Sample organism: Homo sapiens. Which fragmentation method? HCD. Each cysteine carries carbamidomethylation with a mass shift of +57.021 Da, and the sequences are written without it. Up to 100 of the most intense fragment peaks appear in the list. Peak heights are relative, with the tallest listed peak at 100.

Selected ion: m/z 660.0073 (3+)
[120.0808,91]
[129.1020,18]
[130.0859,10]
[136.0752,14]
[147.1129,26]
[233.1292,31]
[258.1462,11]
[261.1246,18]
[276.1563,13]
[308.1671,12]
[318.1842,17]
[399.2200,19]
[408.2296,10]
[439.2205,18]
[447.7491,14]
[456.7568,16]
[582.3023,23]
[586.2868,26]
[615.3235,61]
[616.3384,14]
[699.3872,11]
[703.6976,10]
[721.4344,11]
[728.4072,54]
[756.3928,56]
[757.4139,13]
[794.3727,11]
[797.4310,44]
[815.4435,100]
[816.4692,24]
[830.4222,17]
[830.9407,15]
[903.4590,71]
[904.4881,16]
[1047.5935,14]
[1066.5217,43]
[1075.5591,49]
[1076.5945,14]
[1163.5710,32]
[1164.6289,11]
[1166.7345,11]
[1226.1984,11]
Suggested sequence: VFRPDISPYFGLFYEK
Estimated probability: 0.99
Modifications: none | Share of listed intensity explained: 82% | Taxon: Homo sapiens | Stretches of unproven order: V1-D5, G11-L12
Peak labels:
| m/z | ion |
|---|---|
| 815.4435 | b7 |
| 120.0808 | immonium F |
| 903.4590 | y7 |
| 615.3235 | b5 |
| 756.3928 | y6 |
| 728.4072 | b6 |
| 1075.5591 | b9 |
| 797.4310 | b7-18 |
| 1066.5217 | y8 |
| 1163.5710 | y9 |
| 233.1292 | int PY-28 |
| 586.2868 | y4 |
| 147.1129 | y1 |
| 582.3023 | y9^2 |
| 399.2200 | b7-18^2 |
| 261.1246 | int PY |
| 129.1020 | y1-18 |
| 439.2205 | y3 |
| 318.1842 | int FGL |
| 456.7568 | b8^2 |
| 136.0752 | immonium Y |
| 447.7491 | b8-18^2 |
| 276.1563 | y2 |
| 308.1671 | b5^2 |
| 258.1462 | y2-18 |
| 130.0859 | y1-17 |
| 408.2296 | b7^2 |